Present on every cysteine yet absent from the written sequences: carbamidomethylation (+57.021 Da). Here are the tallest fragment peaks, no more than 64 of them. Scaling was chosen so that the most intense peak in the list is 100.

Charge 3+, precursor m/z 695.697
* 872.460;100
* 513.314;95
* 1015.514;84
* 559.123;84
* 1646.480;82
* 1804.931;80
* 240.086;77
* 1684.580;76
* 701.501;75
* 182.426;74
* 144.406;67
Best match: RIVGSPFDPTTEQGPQISR
Confidence: 60%
Other possibilities: none of these (40%)
Peak assignments: 872.460 is b8, 513.314 is b5, 1015.514 is y9

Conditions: The biological material was derived from Sparus aurata. Experimental condition: material: liver; trial: net handling; time: 45 days. Proteins were cut into peptides with trypsin. The mass spectrometer was Q Exactive.